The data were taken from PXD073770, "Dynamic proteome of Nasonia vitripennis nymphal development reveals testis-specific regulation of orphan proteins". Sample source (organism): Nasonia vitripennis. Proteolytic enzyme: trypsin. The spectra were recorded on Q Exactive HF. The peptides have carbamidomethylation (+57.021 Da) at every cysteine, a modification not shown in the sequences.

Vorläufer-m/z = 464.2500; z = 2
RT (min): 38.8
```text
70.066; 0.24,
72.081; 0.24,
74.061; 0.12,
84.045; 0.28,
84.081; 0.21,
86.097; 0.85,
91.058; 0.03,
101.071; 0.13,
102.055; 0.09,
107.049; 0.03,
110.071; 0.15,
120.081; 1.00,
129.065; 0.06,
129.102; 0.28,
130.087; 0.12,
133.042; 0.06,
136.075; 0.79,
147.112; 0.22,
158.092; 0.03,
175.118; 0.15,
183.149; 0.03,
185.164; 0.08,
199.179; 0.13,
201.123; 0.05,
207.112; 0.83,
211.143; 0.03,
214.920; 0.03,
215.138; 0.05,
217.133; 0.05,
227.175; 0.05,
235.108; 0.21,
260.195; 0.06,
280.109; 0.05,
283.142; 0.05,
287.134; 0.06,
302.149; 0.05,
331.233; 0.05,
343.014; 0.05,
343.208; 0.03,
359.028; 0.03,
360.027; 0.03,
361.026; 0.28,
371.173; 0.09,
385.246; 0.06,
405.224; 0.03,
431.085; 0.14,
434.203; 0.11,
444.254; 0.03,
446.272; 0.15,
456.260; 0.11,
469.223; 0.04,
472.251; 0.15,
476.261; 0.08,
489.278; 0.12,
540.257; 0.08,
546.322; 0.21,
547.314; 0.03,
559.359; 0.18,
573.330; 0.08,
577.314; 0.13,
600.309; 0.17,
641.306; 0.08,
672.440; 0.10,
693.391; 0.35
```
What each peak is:
147.112	y1 +K
260.195	y2 +I
331.233	y3 +A
546.322	y5 +SQ
693.391	y6 +F
235.108	b2 +AY
129.102	y1-H2O
130.087	y1-NH3
207.112	a2
287.134	SQA internal
434.203	FSQA internal
84.045	imm(Q-NH3)
84.081	imm(K-NH3)
86.097	imm(L/I)
101.071	imm(Q)
120.081	imm(F)
136.075	imm(Y)
Assignment: AYFSQAIK, probability 99%
Modified residues: none
Calculated mass: 926.4862 Da
Intensity explained: 58%
Backbone bonds with an ion: 5 of 7
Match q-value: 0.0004
Source protein: ER membrane protein complex subunit 2 (100119539, A0A7M7G4M1)
Residues: 211-218
Species: Nasonia vitripennis
Residues whose order the peaks leave open: A1-Y2, S4-Q5
Likely also present: RVSEQFTAM[+15.9949]FR (3+, m/z 463.23): y1 175.118, b3 343.208, y3 469.223, b4 472.251, y4 540.257, b5 600.309, y5 641.306